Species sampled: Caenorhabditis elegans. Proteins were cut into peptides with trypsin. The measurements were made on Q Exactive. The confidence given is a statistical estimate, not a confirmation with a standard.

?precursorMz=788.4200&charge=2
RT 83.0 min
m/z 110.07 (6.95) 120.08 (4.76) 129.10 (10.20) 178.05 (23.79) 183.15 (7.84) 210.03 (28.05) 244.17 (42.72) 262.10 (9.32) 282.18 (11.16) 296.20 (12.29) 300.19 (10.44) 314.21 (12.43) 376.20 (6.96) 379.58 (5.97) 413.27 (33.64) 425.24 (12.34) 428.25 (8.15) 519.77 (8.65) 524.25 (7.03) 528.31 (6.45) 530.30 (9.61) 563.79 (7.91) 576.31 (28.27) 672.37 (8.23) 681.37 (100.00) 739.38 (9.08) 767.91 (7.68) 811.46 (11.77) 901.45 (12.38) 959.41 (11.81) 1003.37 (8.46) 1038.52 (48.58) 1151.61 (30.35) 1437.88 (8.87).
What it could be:
1. VDPIIHELEGGTAPK, probability 0.90
Modified residues: none
Backbone bonds with an ion: 5 of 14
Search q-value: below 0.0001
From protein: Saposin B-type domain-containing protein (spp-5, Q86FL8)
Protein positions: 79-93
Observed mass: 1574.825 Da
What each peak is: imm H at 110.07 | y1-H2O at 129.10 | y2 at 244.17 | b4 at 425.24 | y10 2+ at 519.77 | y6 at 530.30 | y11 2+ at 576.31 | y13-H2O 2+ at 672.37 | y13 2+ at 681.37 | y10 at 1038.52 | y11 at 1151.61